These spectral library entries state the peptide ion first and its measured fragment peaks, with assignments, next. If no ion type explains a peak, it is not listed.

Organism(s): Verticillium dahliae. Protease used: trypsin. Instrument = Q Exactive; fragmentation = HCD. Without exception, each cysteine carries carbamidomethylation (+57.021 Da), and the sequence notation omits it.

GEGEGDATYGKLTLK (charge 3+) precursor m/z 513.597
ion 129.102: 20 y(1)-H2O
ion 130.086: 20 y(1)-NH3
ion 136.076: 17 immonium Y
ion 147.113: 25 y(1)
ion 159.077: 100 a(2)
ion 169.060: 11 b(2)-H2O
ion 186.124: 6 internal-GK
ion 187.072: 86 b(2)
ion 216.098: 22 a(3)
ion 244.093: 28 b(3)
ion 260.198: 12 y(2)
ion 361.243: 10 y(3)
ion 411.757: 9 y(7)++
ion 430.158: 7 b(5)
ion 462.284: 14 y(8)++
ion 474.329: 18 y(4)
ion 497.801: 20 y(9)++
ion 583.825: 29 y(11)++
ion 659.444: 29 y(6)
ion 676.859: 31 y(13)++
ion 822.512: 44 y(7)
ion 923.558: 31 y(8)
ion 994.601: 11 y(9)
ion 995.600: 13 y(9) iso1
ion 1109.619: 9 y(10)
ion 1166.640: 11 y(11)
ion 1167.644: 12 y(11) iso1
Confidence in the match: 99%